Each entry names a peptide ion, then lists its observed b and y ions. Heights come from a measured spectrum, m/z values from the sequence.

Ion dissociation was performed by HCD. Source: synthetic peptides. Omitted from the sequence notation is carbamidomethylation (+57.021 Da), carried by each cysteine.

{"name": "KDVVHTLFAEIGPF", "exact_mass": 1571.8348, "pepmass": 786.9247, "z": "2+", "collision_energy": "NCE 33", "ions": [[166.086, 6, "y1"], [244.129, 3, "b2"], [263.139, 100, "y2"], [320.160, 50, "y3"], [343.198, 2, "b3"], [433.245, 7, "y4"], [442.266, 3, "b4"], [470.766, 2, "b8++"], [506.285, 5, "b9++"], [562.287, 3, "y5"], [570.806, 12, "b10++"], [579.325, 10, "b5"], [627.348, 2, "b11++"], [655.859, 2, "b12++"], [680.373, 7, "b6"], [704.385, 2, "b13++"], [780.393, 1, "y7"], [793.457, 11, "b7"], [893.477, 1, "y8"], [940.525, 10, "b8"], [994.524, 1, "y9"], [1011.562, 14, "b9"], [1131.583, 1, "y10"], [1140.605, 33, "b10"], [1253.689, 22, "b11"], [1310.710, 24, "b12"]]}

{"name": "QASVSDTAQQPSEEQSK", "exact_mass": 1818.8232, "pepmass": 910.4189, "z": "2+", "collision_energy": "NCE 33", "ions": [[147.113, 2, "y1"], [200.103, 19, "b2"], [234.145, 8, "y2"], [287.135, 12, "b3"], [362.203, 8, "y3"], [386.203, 2, "b4"], [473.235, 4, "b5"], [491.246, 12, "y4"], [588.262, 2, "b6"], [620.289, 6, "y5"], [689.310, 3, "b7"], [707.321, 7, "y6"], [760.347, 2, "b8"], [804.373, 100, "y7"], [888.406, 3, "b9"], [932.432, 9, "y8"], [1016.464, 2, "b10"], [1060.491, 9, "y9"], [1131.528, 13, "y10"], [1232.575, 11, "y11"], [1329.592, 1, "b13"], [1347.602, 8, "y12"], [1434.634, 19, "y13"], [1533.703, 3, "y14"], [1620.735, 5, "y15"]]}

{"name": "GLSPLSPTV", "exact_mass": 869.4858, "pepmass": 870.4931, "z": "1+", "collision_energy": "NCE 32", "ions": [[118.086, 1, "y1"], [171.113, 8, "b2"], [219.134, 17, "y2"], [258.145, 10, "b3"], [316.187, 100, "y3"], [355.198, 12, "b4"], [403.219, 49, "y4"], [468.282, 13, "b5"], [516.303, 1, "y5"], [555.314, 29, "b6"], [613.356, 50, "y6"], [652.366, 2, "b7"], [700.388, 10, "y7"], [753.414, 2, "b8"]]}

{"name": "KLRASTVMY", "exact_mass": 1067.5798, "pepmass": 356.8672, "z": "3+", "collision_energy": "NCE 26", "ions": [[182.081, 100, "y1"], [242.186, 12, "b2"], [329.206, 11, "b6++"], [378.740, 60, "b7++"], [444.260, 11, "b8++"], [657.404, 13, "b6"], [756.473, 44, "b7"]]}

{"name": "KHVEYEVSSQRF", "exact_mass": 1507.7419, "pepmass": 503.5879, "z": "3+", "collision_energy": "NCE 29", "ions": [[166.086, 2, "y1"], [225.627, 1, "y3++"], [247.640, 1, "b4++"], [266.161, 4, "b2"], [269.143, 3, "y4++"], [312.659, 11, "y5++"], [322.187, 3, "y2"], [329.171, 6, "b5++"], [362.193, 5, "y6++"], [365.230, 5, "b3"], [393.693, 32, "b6++"], [443.227, 15, "b7++"], [450.246, 12, "y3"], [486.743, 5, "b8++"], [494.272, 6, "b4"], [530.259, 1, "b9++"], [537.278, 32, "y4"], [622.301, 1, "y10++"], [624.310, 100, "y5"], [657.336, 7, "b5"], [690.831, 1, "y11++"], [723.378, 22, "y6"], [786.378, 37, "b6"], [852.421, 2, "y7"], [885.446, 6, "b7"], [972.479, 1, "b8"], [1015.484, 1, "y8"]]}

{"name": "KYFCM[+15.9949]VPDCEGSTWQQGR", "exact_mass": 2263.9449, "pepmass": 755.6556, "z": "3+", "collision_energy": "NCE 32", "ions": [[175.119, 26, "y1"], [232.140, 33, "y2"], [292.166, 4, "b2"], [300.136, 5, "b4++"], [337.672, 4, "y5++"], [360.199, 46, "y3"], [439.234, 9, "b3"], [488.258, 68, "y4"], [599.265, 12, "b4"], [609.243, 5, "b9++"], [674.337, 79, "y5"], [710.799, 23, "y12++"], [746.300, 21, "b5"], [775.385, 53, "y6"], [845.368, 83, "b6"], [862.417, 40, "y7"], [919.438, 100, "y8"], [942.421, 5, "b7"], [1048.481, 28, "y9"], [1057.448, 25, "b8"], [1208.511, 10, "y10"], [1217.479, 6, "b9"], [1323.538, 8, "y11"], [1403.543, 5, "b11"], [1420.591, 14, "y12"]]}

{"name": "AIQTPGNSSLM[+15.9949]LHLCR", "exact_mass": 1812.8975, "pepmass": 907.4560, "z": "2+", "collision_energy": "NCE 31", "ions": [[175.119, 12, "y1"], [185.128, 45, "b2"], [313.187, 75, "b3"], [335.150, 26, "y2"], [414.235, 43, "b4"], [448.234, 38, "y3"], [585.293, 49, "y4"], [698.377, 29, "y5"], [700.842, 100, "y12++"], [751.366, 22, "y13++"], [845.412, 9, "y6"], [1045.528, 24, "y8"], [1132.560, 11, "y9"], [1246.603, 14, "y10"], [1303.625, 9, "y11"], [1400.677, 99, "y12"], [1501.725, 9, "y13"]]}

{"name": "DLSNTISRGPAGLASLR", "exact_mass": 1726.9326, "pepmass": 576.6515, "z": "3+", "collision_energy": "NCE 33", "ions": [[175.119, 5, "y1"], [223.640, 1, "y4++"], [229.118, 17, "b2"], [288.203, 1, "y2"], [316.150, 4, "b3"], [375.235, 2, "y3"], [392.737, 1, "y8++"], [446.272, 7, "y4"], [499.299, 3, "y10++"], [531.241, 2, "b5"], [542.815, 22, "y11++"], [559.356, 1, "y5"], [599.357, 29, "y12++"], [616.378, 7, "y6"], [649.881, 30, "y13++"], [687.415, 3, "y7"], [706.902, 33, "y14++"], [750.418, 100, "y15++"], [784.468, 2, "y8"], [806.960, 1, "y16++"], [841.489, 6, "y9"], [944.480, 1, "b9"]]}

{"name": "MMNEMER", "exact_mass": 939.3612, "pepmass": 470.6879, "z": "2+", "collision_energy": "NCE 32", "ions": [[175.119, 19, "y1"], [263.088, 8, "b2"], [304.162, 4, "y2"], [377.131, 2, "b3"], [405.168, 1, "y6++"], [435.202, 15, "y3"], [506.174, 1, "b4"], [564.245, 15, "y4"], [678.288, 100, "y5"], [809.328, 54, "y6"]]}

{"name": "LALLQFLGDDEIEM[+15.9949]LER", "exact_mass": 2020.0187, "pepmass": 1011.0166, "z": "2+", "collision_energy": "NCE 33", "ions": [[175.119, 18, "y1"], [185.128, 51, "b2"], [298.213, 100, "b3"], [304.162, 6, "y2"], [411.297, 14, "b4"], [417.246, 5, "y3"], [539.355, 10, "b5"], [564.281, 9, "y4"], [686.424, 17, "b6"], [693.324, 15, "y5"], [806.408, 10, "y6"], [935.450, 10, "y7"], [1050.477, 20, "y8"], [1222.526, 87, "y10"], [1335.610, 42, "y11"], [1482.678, 53, "y12"], [1610.737, 13, "y13"], [1723.821, 5, "y14"]]}

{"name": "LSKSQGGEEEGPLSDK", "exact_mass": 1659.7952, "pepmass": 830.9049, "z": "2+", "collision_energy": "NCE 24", "ions": [[147.113, 14, "y1"], [201.123, 4, "b2"], [262.140, 15, "y2"], [329.218, 23, "b3"], [349.172, 29, "y3"], [416.250, 22, "b4"], [544.309, 29, "b5"], [559.309, 16, "y5"], [601.330, 13, "b6"], [616.330, 54, "y6"], [730.847, 100, "y14++"], [745.373, 19, "y7"], [757.852, 25, "b15++"], [774.363, 63, "y15++"], [787.394, 15, "b8"], [874.415, 19, "y8"], [916.437, 16, "b9"], [1003.458, 8, "y9"], [1045.480, 38, "b10"], [1060.479, 23, "y10"], [1102.501, 10, "b11"], [1117.501, 71, "y11"], [1245.559, 27, "y12"], [1312.638, 23, "b13"], [1332.591, 85, "y13"], [1399.670, 9, "b14"], [1514.697, 15, "b15"]]}